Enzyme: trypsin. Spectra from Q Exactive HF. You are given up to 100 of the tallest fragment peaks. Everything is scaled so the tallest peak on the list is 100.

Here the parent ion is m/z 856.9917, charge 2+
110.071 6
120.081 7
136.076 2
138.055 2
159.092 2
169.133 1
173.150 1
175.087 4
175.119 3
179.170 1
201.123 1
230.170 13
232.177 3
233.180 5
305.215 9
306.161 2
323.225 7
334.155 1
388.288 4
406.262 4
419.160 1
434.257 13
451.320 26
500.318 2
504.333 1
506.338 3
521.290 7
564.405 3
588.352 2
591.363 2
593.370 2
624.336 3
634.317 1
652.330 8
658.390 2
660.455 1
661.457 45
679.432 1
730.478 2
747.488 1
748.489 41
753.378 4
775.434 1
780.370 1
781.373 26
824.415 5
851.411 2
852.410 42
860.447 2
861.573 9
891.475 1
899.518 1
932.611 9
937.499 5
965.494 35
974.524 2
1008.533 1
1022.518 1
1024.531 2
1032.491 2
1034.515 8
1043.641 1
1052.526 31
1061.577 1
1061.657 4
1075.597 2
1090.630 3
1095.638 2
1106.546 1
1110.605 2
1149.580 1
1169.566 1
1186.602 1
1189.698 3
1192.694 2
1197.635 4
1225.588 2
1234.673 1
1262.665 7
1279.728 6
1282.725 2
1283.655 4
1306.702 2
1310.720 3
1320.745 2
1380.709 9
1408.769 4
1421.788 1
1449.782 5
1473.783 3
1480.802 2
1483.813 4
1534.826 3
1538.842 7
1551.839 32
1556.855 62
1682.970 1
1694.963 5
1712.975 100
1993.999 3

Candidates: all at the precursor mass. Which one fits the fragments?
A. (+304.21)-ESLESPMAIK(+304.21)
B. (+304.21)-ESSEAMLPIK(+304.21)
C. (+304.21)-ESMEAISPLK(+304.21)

(C)
The matched b and y ions number 8 for A, 10 for B and 18 for C.

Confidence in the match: 0.99
Ion assignments: 451.320: y1; 564.405: y2; 661.457: y3; 748.489: y4; 861.573: y5; 932.611: y6; 1061.657: y7; 1192.694: y8; 1279.728: y9; 434.257: b1; 521.290: b2; 652.330: b3; 781.373: b4; 852.410: b5; 965.494: b6; 1052.526: b7; 1149.580: b8; 1262.665: b9; 730.478: y4-18; 1043.641: y7-18; 634.317: b3-18; 1034.515: b7-18; 406.262: a1; 624.336: a3; 753.378: a4; 824.415: a5; 937.499: a6; 1024.531: a7; 1234.673: a9; 1712.975: prec; 201.123: internal-IS; 419.160: internal-SMEA; 305.215: cleaved tag